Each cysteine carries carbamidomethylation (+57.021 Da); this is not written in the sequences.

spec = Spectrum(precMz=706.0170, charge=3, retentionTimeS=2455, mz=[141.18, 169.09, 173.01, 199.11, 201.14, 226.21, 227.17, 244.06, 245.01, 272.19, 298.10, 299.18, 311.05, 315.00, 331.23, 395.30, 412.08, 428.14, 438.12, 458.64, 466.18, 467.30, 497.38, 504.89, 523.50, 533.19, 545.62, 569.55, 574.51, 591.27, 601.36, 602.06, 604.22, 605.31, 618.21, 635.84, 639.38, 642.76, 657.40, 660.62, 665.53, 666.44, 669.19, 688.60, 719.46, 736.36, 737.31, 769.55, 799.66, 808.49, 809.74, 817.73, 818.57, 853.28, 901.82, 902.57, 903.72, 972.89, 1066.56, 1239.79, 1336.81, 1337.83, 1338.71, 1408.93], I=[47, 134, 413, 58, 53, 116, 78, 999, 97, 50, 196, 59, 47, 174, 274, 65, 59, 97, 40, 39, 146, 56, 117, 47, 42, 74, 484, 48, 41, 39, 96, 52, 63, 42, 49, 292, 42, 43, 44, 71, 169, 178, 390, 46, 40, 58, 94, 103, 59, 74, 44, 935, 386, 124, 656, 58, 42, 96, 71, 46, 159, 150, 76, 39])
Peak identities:
m/z 272.19: y2 +PR
m/z 497.38: y4 +PK
m/z 665.53: y6 +PA
m/z 736.36: y7 +A
m/z 533.19: y10^2+ +AEE
m/z 1239.79: y12 +SS
m/z 1336.81: y13 +P
m/z 669.19: y13^2+
m/z 817.73: y16^2+ +PEA
m/z 545.62: y16^3+
m/z 853.28: y17^2+ +A
m/z 901.82: y18^2+ +P
m/z 601.36: y18^3+
m/z 972.89: y20^2+ +AA
m/z 173.01: b1 +[Carbamyl]-E
m/z 244.06: b2 +A
m/z 315.00: b3 +A
m/z 412.08: b4 +P
m/z 719.46: y7-NH3
m/z 808.49: y16-H2O^2+
m/z 226.21: b2-H2O
m/z 298.10: b3-NH3
m/z 466.18: b5-NH3
m/z 467.30: b5-NH3 isotope
m/z 1337.83: y13 isotope
Assignment: [Carbamyl]-EAAPAPEAPSSAEEAPAPKPR
Confidence: 80%
Alternatives: -
Measured neutral mass: 2115.029 Da

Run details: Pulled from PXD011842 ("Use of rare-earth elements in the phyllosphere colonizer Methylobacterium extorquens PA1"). Species sampled: Methylorubrum extorquens PA1. Sample details: strain: PA1; material: bacterial cells. Protease for the digest: trypsin. The fragmentation method was HCD, and the measurements were made on Orbitrap Fusion. Fragment m/z values are accurate only to about 0.5.